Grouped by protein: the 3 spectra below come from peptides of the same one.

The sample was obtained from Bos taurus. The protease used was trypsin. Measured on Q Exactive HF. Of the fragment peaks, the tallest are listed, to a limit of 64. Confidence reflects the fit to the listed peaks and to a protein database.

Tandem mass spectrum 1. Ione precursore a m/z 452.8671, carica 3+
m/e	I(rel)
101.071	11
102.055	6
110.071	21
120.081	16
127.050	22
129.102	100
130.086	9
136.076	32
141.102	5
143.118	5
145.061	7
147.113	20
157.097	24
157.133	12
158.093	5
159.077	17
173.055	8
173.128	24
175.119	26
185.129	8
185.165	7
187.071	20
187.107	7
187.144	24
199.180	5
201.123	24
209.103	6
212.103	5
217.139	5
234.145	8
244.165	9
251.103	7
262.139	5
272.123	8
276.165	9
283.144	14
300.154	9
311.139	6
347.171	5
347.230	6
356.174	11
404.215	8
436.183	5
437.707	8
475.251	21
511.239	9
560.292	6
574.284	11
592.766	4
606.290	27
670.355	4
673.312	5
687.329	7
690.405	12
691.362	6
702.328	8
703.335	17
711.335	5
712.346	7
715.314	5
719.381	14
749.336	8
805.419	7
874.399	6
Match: GDYFYHSENPK (prob. 0.99)
What each peak is: {"immonium E": 102.055, "immonium H": 110.071, "immonium F": 120.081, "y1-H2O": 129.102, "y1-NH3": 130.086, "immonium Y": 136.076, "a2": 145.061, "y1": 147.113, "b2": 173.055, "y2": 244.165, "y6-H2O(2+)": 347.171, "y6(2+)": 356.174, "y7(2+)": 437.707, "y8(2+)": 511.239, "y5": 574.284, "y9(2+)": 592.766, "y6": 711.335, "y7": 874.399}

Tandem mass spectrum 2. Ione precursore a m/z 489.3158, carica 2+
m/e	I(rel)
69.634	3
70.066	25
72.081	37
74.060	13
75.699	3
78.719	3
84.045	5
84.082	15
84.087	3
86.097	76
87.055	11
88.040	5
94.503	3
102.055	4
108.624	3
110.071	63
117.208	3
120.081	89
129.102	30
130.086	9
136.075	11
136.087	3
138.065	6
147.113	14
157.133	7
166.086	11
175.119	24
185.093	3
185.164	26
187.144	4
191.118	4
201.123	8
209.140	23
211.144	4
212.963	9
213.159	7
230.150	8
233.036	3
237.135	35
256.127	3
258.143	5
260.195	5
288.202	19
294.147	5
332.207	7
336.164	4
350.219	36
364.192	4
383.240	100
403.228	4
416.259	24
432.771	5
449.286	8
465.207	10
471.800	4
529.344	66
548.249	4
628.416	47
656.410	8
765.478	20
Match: LVHVIGALR (prob. 0.99)
What each peak is: {"immonium V": 72.081, "immonium L/I": 86.097, "immonium H": 110.071, "y1": 175.119, "a2": 185.164, "internal VH-CO": 209.140, "b2": 213.159, "internal VH": 237.135, "y2": 288.202, "b3-H2O": 332.207, "b3": 350.219, "y7(2+)": 383.240, "y4": 416.259, "y8(2+)": 432.771, "b4": 449.286, "y5": 529.344, "y6": 628.416, "y7": 765.478}

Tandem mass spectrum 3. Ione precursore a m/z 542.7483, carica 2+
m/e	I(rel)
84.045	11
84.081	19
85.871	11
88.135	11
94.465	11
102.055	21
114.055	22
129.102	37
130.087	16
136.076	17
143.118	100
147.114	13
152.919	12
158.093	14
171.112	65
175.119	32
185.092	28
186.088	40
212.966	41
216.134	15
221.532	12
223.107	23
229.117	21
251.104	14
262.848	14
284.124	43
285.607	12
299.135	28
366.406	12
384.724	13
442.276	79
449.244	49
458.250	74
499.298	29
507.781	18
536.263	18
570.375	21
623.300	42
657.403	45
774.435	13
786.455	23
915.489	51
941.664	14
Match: [Acetyl]-AANYSSTSNK (prob. 0.99)
What each peak is: {"immonium K-NH3": 84.081, "b1": 114.055, "y1-H2O": 129.102, "y1-NH3": 130.087, "immonium Y": 136.076, "y1": 147.114, "b2": 185.092, "b3": 299.135, "y5": 536.263, "y6": 623.300}
Probably mixed in: AVEESKPGLR, 2+, precursor 543.30. Ions: b2 171.112, y1 175.119, y4 442.276, y5 570.375, y6 657.403, y8 915.489

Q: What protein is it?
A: Transmembrane protein 43 (TMEM43, A0AAA9S182).

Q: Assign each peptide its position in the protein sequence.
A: AANYSSTSNK (2-11), LVHVIGALR (88-96), GDYFYHSENPK (264-274).

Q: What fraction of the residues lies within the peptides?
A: Sequence coverage is 7% (30 of 442 residues).